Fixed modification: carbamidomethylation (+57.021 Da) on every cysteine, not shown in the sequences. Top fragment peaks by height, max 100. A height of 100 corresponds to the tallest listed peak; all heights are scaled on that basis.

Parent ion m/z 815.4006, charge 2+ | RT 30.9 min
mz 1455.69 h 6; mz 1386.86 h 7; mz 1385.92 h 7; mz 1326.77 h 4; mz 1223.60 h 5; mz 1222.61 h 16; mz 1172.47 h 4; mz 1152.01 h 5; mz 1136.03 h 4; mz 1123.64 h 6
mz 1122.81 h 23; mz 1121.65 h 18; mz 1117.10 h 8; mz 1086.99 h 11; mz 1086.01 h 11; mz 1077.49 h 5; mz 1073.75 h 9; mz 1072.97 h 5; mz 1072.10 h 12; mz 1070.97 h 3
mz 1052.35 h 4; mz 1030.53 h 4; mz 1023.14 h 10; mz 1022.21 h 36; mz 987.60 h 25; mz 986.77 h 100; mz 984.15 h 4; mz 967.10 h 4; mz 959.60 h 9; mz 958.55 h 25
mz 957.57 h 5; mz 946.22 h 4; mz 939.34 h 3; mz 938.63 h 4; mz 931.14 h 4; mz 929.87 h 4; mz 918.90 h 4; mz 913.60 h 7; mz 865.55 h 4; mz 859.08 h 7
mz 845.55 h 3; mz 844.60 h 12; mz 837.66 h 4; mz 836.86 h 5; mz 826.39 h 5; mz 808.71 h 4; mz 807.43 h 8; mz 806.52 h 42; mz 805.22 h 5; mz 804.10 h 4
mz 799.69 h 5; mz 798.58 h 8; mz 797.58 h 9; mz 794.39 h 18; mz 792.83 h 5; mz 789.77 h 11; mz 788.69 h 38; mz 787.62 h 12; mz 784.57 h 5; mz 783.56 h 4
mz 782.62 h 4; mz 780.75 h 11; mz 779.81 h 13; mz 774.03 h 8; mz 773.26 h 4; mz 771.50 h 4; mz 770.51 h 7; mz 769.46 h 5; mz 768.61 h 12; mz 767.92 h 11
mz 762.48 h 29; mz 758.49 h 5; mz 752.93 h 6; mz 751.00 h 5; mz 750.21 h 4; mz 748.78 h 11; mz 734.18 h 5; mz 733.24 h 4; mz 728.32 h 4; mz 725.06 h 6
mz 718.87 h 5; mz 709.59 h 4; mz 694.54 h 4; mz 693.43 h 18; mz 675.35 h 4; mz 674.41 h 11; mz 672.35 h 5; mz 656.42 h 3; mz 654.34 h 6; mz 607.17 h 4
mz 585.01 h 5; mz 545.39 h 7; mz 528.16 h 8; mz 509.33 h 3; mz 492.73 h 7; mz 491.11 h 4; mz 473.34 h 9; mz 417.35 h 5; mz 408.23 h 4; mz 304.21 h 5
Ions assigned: 304.21: y2 +ER | 417.35: y3 +L | 545.39: y4 +Q | 674.41: y5 +E | 787.62: y6 +L | 844.60: y7 +G | 958.55: y8 +N | 1121.65: y9 +Y | 1222.61: y10 +T | 693.43: y11++ +Y | 408.23: b3 +MLY | 509.33: b4 +T | 672.35: b5 +Y | 1326.77: b11 | 1455.69: b12 +E | 656.42: y5-H2O | 770.51: y6-NH3 | 654.34: b5-H2O | 826.39: b7-NH3 | 806.52: precursor-H2O++ | 675.35: y5 isotope | 771.50: y6-NH3 isotope | 845.55: y7 isotope | 959.60: y8 isotope | 1223.60: y10 isotope
Top hit: MLYTYNGLEQLER
ID confidence: 0.99
Molecular formula: C72H112N18O23S
Calculated mass: 1628.7868 Da
Precursor error: -0.1 ppm
Bonds covered: 11 of 12
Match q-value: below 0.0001

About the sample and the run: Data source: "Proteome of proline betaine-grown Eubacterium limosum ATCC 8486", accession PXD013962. The material is from Eubacterium limosum. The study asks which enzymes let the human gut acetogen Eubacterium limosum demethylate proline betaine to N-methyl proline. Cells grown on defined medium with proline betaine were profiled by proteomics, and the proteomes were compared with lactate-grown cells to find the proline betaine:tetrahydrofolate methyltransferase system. The protease used was trypsin. Spectrometer: Orbitrap Fusion. Fragments were measured at unit resolution, so match them within 0.5 m/z.